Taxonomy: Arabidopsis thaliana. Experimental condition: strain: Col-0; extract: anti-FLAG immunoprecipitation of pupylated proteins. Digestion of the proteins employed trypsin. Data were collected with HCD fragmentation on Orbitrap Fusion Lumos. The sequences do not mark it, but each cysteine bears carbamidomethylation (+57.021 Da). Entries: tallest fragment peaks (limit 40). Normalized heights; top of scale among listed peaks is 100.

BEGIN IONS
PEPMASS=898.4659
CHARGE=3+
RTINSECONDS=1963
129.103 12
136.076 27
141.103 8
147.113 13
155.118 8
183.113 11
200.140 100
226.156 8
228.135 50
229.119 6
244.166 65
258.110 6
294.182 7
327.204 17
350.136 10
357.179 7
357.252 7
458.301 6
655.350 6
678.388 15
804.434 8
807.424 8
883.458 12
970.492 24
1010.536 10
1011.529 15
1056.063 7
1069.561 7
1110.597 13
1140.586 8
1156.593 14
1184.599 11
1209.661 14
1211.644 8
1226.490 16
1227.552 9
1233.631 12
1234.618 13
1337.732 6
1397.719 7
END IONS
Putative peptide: NIVEQAAIRDVQEASVYEGYTLPK, 0.99
Modifications: none | Calculated monoisotopic mass: 2692.3708 Da | Intensity explained: 74% | Bond coverage: 15 of 23 | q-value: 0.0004
Fragment ions: {"200.14": "a2", "244.17": "y2", "228.14": "b2", "136.08": "Imm-Y", "970.49": "y8", "327.20": "b3", "678.39": "y6", "1209.66": "b11", "1156.59": "y10", "1110.60": "b10", "147.11": "y1", "1233.63": "y22^2", "129.10": "y1-18", "350.14": "internal YEG", "807.42": "y7", "226.16": "y2-18", "1069.56": "y9", "357.18": "internal VEQ", "357.25": "y3", "458.30": "y4", "655.35": "b6", "229.12": "internal VE", "258.11": "internal EQ", "1337.73": "b12"}